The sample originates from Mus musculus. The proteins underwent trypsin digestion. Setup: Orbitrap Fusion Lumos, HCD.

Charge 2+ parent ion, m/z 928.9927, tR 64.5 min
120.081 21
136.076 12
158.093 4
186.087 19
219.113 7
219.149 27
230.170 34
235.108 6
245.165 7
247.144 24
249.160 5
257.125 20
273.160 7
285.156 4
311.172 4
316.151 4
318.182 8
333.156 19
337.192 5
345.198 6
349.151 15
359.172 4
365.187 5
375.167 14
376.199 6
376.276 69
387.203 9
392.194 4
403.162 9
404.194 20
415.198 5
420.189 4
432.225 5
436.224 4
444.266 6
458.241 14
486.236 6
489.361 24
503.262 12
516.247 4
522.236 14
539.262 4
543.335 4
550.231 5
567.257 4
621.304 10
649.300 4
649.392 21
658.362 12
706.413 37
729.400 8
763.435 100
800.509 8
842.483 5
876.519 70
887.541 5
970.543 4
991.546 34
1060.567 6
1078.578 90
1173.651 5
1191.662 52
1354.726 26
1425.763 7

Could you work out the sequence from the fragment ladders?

Neutral precursor mass: 1855.971 Da, from m/z 928.9927 at charge 2+.

y ladder (C-terminus first), start = water + proton (19.018):
y1 376.276: +357.258 = K(+229.16)
y2 489.361: +113.085 = L/I
y3 649.392: +160.031 = C(+57.02)
y4 706.413: +57.021 = G
y5 763.435: +57.022 = G
y6 876.519: +113.084 = L/I
y7 991.546: +115.027 = D
y8 1078.578: +87.032 = S
y9 1191.662: +113.084 = L/I
y10 1354.726: +163.064 = Y
y11 1425.763: +71.037 = A
Intact peptide (MH+) less the final y ion: 431.22 = an unassigned stretch

Start at 1.007 (a proton) and follow the b series from the N-terminus:
b2 247.144: +246.137 = a gap consistent with F + V
b3 318.182: +71.038 = A
b4 432.225: +114.043 = N
b5 503.262: +71.037 = A

So far the sequence reads [246.137]ANAYLSDLGGC[+57.0215]LK[+229.1629], with masses in place of the unread parts. L is written for L/I.

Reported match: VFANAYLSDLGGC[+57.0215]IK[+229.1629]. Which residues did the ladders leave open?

VF weighs 246.137, for the gap of 246.137.
The whole peptide comes to 1855.971 Da, against 1855.971 measured.

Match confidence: secure, 99%
Annotation: 763.44 is y5; 1078.58 is y8; 876.52 is y6; 376.28 is y1; 1191.66 is y9; 706.41 is y4; 230.17 is tag ion; 991.55 is y7; 219.15 is a2; 1354.73 is y10; 489.36 is y2; 247.14 is b2; 120.08 is imm(F); 649.39 is y3; 257.13 is int(ANA); 404.19 is int(FANA); 186.09 is int(AN); 333.16 is int(FAN); 349.15 is int(NAY); 503.26 is b5; 136.08 is imm(Y); 318.18 is b3; 1425.76 is y11; 219.11 is int(FA); 486.24 is b5-NH3; 1060.57 is y8-H2O; 235.11 is int(AY); 432.23 is b4; 415.20 is b4-NH3; 1173.65 is y9-H2O; 316.15 is int(LSD); 158.09 is int(AN-CO); 649.30 is b6-NH3; 420.19 is int(ANAY)